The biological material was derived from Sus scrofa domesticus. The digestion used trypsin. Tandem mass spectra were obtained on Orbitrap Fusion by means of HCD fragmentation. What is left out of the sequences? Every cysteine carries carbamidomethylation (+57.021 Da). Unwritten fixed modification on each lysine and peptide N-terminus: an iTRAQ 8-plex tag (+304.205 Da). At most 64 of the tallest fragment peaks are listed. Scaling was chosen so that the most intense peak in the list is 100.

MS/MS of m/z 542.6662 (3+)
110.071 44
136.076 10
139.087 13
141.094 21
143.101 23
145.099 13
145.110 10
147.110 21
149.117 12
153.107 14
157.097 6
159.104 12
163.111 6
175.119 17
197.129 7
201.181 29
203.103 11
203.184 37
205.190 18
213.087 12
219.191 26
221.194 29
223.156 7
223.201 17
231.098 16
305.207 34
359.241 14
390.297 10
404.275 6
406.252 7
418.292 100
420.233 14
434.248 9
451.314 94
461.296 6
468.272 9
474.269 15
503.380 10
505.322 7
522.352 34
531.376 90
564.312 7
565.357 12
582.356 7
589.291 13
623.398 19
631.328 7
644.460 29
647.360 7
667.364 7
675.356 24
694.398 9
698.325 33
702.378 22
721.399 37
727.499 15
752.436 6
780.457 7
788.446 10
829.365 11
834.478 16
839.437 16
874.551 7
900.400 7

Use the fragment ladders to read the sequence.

Precursor record: m/z 542.6662 | charge 3+ | neutral mass 1624.977 Da.

From the C-terminus, the y series, with water plus one proton (19.018) as its origin:
y1 451.314: +432.296 = K(+304.21)
y2 522.352: +71.038 = A
y3 623.398: +101.046 = T
y4 752.436: +129.038 = E
From the last y ion to the intact peptide (MH+): 873.55 = a gap (could be H + K(+304.21), after taking off the terminal +304.21, in either order)

The b series is read from the N-terminus and starts from a proton (1.007):
b1 418.292: +417.285 = L/I with the terminal +304.21
b2 531.376: +113.084 = L/I
b3 644.460: +113.084 = L/I
b5 874.551: +230.091 = a gap (could be E + T, or M + V, in either order)

These steps get as far as LLL<230.091>ETAK, leaving the gaps open. Leu and Ile weigh the same, so both are written L.

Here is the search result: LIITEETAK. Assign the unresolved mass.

- TE: calculated 230.090, observed 230.091
Its calculated mass is 1624.986 Da, and the precursor gives 1624.977.

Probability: 99%
Fragment matches: 305.207: intact tag, 390.297: a1, 418.292: b1, 451.314: y1, 503.380: a2, 505.322: y2-NH3, 522.352: y2, 531.376: b2, 623.398: y3, 644.460: b3, 727.499: b4-H2O, 752.436: y4, 874.551: b5